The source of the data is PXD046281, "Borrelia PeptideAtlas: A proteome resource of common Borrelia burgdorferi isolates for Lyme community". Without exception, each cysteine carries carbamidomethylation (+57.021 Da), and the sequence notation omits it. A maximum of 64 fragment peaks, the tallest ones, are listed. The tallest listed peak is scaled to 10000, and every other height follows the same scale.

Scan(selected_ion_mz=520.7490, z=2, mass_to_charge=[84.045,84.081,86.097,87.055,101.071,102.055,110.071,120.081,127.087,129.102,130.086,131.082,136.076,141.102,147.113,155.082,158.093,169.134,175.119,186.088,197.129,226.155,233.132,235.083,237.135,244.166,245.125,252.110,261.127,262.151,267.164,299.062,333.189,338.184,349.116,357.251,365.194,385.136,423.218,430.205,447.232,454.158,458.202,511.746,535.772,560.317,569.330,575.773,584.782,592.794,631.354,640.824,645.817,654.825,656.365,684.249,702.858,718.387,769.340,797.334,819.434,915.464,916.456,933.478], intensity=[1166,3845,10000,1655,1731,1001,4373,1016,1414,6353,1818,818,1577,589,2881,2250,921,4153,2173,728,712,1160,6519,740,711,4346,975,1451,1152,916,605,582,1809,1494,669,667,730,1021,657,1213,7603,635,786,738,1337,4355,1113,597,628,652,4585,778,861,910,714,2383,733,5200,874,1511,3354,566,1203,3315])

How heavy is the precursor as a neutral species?
In daltons, 1039.483, from (m/z − 1.00728) × 2.

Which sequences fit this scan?
1. DW[Oxidation]YLNWK, 0.90

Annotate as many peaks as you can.
immonium K-NH3 at 84.081, immonium L/I at 86.097, immonium N at 87.055, y1-H2O at 129.102, y1-NH3 at 130.086, immonium Y at 136.076, y1 at 147.113, y2 at 333.189, y3-NH3 at 430.205, y3 at 447.232, precursor-H2O 2+ at 511.746, y4 at 560.317

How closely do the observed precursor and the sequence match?
Theory gives m/z 520.7454; the error is then +6.8 ppm.